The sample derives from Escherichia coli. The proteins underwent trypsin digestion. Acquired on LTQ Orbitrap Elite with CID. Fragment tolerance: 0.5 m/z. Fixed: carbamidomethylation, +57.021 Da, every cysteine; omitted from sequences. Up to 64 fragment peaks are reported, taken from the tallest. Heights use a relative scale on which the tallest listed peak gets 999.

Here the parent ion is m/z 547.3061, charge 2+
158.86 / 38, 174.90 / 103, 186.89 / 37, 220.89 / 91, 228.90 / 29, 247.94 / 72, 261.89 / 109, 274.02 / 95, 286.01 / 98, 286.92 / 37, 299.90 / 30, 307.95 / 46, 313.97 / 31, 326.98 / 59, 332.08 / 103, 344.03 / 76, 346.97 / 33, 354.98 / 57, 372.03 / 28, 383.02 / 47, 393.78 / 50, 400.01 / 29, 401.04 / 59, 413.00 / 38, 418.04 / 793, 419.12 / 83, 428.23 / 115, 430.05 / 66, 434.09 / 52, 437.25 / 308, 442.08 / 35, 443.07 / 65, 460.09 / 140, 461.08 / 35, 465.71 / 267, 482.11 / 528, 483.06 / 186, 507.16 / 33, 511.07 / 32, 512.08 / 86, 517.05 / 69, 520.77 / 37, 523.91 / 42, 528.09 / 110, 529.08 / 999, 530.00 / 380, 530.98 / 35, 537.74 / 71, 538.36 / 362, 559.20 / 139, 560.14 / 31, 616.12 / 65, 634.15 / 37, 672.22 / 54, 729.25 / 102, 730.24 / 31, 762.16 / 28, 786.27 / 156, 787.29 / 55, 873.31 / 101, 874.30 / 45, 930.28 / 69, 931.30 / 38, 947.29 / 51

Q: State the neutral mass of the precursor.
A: 1092.598 Da, from (m/z − 1.00728) × 2.

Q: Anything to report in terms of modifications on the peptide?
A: No modifications to list.

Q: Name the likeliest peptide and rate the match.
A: YGSGGLVQGKK
Probability: 99%

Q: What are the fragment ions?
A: b2 (220.89); b3 (307.95); y3-H2O (313.97); y3 (332.08); b4-H2O (346.97); y9-H2O^2+ (428.23); y9^2+ (437.25); y4-H2O (442.08); y4-NH3 (443.07); y4 (460.09); y4 13C (461.08); y10^2+ (465.71); b6-H2O (517.05); parent-H2O^2+ (538.36); y5 (559.20); y5 13C (560.14); b7-H2O (616.12); b7 (634.15); y6 (672.22); y7 (729.25); y7 13C (730.24); b8 (762.16); y8 (786.27); y8 13C (787.29); y9 (873.31); y9 13C (874.30); b10 (947.29)

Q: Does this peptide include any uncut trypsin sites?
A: 1: after K10.

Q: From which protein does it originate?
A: NADPH:quinone oxidoreductase MdaB (mdaB, P0AEY7), residues 108 to 118.

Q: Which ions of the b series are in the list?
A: b2, b3, b7, b8 and b10.